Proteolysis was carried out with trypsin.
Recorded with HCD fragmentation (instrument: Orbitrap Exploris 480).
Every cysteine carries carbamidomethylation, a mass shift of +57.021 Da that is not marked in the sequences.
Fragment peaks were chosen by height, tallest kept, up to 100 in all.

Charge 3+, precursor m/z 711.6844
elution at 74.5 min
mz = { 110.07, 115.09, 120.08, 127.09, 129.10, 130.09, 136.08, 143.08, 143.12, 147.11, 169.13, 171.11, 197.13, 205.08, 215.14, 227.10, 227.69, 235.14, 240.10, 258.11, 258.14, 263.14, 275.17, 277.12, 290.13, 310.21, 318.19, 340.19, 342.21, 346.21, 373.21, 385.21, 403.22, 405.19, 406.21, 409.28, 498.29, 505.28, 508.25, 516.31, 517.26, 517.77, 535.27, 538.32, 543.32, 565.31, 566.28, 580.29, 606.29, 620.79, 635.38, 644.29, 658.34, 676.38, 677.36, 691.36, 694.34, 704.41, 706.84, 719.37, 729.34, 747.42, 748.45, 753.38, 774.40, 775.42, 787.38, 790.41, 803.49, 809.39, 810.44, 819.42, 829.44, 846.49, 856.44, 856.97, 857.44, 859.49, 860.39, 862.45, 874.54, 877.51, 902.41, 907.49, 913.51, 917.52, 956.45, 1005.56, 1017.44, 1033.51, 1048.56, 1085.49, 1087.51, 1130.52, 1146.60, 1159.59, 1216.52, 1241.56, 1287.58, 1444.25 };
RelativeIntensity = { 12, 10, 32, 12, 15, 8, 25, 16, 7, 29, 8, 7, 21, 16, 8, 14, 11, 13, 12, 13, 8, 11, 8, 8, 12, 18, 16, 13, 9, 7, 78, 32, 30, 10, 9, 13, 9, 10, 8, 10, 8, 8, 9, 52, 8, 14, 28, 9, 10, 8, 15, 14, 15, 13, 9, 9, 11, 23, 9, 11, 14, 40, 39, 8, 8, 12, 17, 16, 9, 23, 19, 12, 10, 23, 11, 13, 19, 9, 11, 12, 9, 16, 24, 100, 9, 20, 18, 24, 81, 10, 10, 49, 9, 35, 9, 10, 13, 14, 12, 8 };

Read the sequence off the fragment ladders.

Charge 3+ and m/z 711.6844 put the neutral mass of the precursor at 2132.031 Da.

y ladder (C-terminus first), start = water + proton (19.018):
y1 147.11: +128.09 = K
y2 275.17: +128.06 = Q
y3 406.21: +131.04 = M
y4 505.28: +99.07 = V
y5 676.38: +171.10 = K(+43.01)
y6 747.42: +71.04 = A
y7 846.49: +99.07 = V
y8 917.52: +71.03 = A
y9 1048.56: +131.04 = M
Subtracting the last y ion from MH+: 1084.48 = an open gap

The b ladder begins at 1.007 (a proton) and is read from the N-terminus:
b ion 565.31: +564.30 = an open gap
b ion 694.34: +129.03 = E
b ion 809.39: +115.05 = D
b ion 956.45: +147.06 = F
b ion 1085.49: +129.04 = E
b ion 1216.52: +131.03 = M

What the steps support is <gap 564.30>EDFEMAVAK[+43.0058]VMQK; they leave the rest open.

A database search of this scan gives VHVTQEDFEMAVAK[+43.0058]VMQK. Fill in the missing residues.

Gap 564.30 -> VHVTQ (564.302)
Its calculated mass is 2132.039 Da, and the precursor gives 2132.031.

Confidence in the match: probable
Annotation:
110.07	H immonium
120.08	F immonium
129.10	y1-H2O
130.09	y1-NH3
147.11	y1
258.14	y2-NH3
275.17	y2
318.19	b3-H2O
405.19	b7++
406.21	y3
505.28	y4
565.31	b5
580.29	y10-H2O++
644.29	b11++
676.38	y5
694.34	b6
729.34	b13++
747.42	y6
809.39	b7
829.44	y7-NH3
846.49	y7
917.52	y8
956.45	b8
1048.56	y9
1085.49	b9
1159.59	y10-H2O
1216.52	b10
1287.58	b11